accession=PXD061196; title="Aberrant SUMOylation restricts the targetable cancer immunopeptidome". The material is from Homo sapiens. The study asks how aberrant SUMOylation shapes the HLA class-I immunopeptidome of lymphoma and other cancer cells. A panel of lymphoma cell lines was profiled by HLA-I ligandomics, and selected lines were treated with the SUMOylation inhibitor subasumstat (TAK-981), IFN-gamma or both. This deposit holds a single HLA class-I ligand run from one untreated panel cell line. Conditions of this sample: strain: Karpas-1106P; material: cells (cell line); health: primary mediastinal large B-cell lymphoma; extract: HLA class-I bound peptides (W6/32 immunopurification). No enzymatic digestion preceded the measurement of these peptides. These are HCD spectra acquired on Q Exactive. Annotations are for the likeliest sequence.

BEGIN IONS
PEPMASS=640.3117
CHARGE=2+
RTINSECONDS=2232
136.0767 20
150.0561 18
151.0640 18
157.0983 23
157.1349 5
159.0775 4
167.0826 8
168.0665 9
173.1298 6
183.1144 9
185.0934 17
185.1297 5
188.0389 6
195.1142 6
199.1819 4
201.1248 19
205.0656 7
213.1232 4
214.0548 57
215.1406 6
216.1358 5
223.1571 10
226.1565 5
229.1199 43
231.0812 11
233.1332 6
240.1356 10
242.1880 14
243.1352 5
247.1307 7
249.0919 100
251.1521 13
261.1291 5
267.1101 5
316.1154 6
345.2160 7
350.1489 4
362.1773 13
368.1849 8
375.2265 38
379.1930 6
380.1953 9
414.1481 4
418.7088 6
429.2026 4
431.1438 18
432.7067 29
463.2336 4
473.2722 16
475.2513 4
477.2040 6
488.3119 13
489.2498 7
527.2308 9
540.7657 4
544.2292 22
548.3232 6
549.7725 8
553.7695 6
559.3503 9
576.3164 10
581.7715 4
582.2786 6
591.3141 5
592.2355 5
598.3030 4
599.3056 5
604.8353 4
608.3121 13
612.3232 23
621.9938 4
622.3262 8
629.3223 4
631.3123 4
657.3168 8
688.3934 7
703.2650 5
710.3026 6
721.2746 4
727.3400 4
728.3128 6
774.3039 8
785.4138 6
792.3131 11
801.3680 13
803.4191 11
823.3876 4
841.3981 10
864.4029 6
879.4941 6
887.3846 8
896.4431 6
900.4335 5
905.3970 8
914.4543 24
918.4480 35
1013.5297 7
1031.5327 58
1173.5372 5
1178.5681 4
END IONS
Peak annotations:
247.1307	y2
375.2265	y3
488.3119	y4
559.3503	y5
688.3934	y6
803.4191	y7
918.4480	y8
1031.5327	y9
1178.5681	y10
249.0919	b2
362.1773	b3
477.2040	b4
592.2355	b5
721.2746	b6
792.3131	b7
905.3970	b8
581.7715	b10 2+
229.1199	y2-H2O
785.4138	y7-H2O
900.4335	y8-H2O
1013.5297	y9-H2O
185.0934	b2-CH4SO
231.0812	b2-H2O
703.2650	b6-H2O
728.3128	b7-CH4SO
774.3039	b7-H2O
841.3981	b8-CH4SO
887.3846	b8-H2O
608.3121	parent-CH4SO 2+
631.3123	parent-H2O 2+
316.1154	internal-DEA
429.2026	internal-DEAL
431.1438	internal-DDEA
Suggested sequence: TM(ox)IDDEALKEV
Probability: 0.99
Modifications: oxidation on M2
Theoretical neutral mass: 1278.6013 Da
Explained intensity: 45%
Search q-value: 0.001
Protein match: 5'-AMP-activated protein kinase catalytic subunit alpha-1 (PRKAA1, Q13131)
Species: Homo sapiens
Measured neutral mass: 1278.609 Da
Order not fixed by the main ion series: none